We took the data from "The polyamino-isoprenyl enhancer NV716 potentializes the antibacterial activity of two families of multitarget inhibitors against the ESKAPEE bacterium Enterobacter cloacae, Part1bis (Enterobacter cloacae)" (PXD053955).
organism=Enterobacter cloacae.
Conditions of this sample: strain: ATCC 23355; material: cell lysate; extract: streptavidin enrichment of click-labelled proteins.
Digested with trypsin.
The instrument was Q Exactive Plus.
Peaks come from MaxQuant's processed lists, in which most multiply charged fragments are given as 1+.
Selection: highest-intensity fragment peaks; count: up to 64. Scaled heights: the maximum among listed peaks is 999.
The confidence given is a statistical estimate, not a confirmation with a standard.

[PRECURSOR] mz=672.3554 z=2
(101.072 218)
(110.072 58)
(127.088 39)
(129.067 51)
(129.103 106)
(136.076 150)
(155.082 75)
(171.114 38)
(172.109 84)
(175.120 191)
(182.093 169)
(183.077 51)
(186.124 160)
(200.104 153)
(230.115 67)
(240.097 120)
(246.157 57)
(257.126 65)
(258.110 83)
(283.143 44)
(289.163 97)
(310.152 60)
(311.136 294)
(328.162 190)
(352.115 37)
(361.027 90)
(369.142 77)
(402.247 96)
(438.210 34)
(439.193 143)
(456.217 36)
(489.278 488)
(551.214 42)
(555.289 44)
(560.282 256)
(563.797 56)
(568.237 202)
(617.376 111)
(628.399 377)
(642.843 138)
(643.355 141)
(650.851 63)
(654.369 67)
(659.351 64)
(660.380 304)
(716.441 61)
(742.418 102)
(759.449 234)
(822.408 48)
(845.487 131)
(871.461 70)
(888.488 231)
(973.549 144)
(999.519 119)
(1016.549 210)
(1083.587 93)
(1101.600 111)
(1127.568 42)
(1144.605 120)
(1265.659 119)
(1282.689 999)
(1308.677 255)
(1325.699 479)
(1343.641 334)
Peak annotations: y1 (175.12) | y2 (289.16) | y3 (402.25) | y4 (489.28) | y5 (660.38) | y6 (759.45) | y7 (888.49) | y8 (1016.55) | y9 (1144.61) | b2 (200.10) | b3 (328.16) | b4 (456.22) | y5-17 (643.36) | y6-17 (742.42) | y7-17 (871.46) | y8-17 (999.52) | y9-18^2 (563.80) | b2-18 (182.09) | b2-17 (183.08) | b3-18 (310.15) | b3-17 (311.14) | b4-18 (438.21) | b4-17 (439.19) | b5-17 (568.24) | a1 (101.07) | a2 (172.11) | int QE-28 (230.12) | int QE-18 (240.10) | int QQ (257.13) | int QE (258.11)
Hits:
1. QAQQEVK[+43.0058]SLNR: 90%
Mods: carbamylation on K7 | Elemental formula: C54H94N20O20 | Calculated mass: 1342.6953 Da | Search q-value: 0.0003 | Taxon: Enterobacter cloacae | Precursor neutral mass: 1342.696 Da